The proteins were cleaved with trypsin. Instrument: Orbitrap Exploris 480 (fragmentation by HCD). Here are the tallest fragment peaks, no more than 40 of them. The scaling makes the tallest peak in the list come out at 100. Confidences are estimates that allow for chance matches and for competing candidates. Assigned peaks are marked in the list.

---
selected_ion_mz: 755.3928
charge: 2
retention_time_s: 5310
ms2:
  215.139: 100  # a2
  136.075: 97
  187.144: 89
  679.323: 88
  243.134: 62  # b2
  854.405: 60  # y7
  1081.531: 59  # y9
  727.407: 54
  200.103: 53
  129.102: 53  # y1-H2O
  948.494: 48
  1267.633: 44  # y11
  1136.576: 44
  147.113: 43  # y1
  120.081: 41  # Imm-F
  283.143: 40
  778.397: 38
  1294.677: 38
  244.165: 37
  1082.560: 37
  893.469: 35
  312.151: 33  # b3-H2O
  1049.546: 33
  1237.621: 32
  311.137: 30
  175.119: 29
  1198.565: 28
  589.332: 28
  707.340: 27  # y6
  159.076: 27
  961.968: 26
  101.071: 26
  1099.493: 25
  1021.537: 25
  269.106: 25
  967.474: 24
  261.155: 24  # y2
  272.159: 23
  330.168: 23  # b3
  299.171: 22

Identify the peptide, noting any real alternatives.
LESVNLFDTMVNK
Reliability: 90%
Alternatives: none

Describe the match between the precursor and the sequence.
Theoretical m/z 755.3845; mass error +11.0 ppm.

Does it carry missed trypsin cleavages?
Missed sites: 0.

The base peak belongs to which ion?
m/z 215.139 = a2; the first 2 residues (LE), charge 1+, minus CO.

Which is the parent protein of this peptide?
Protein translocase subunit SecA (secA, A0A6N2WLR3, Bacteroides intestinalis), residues 993 to 1005.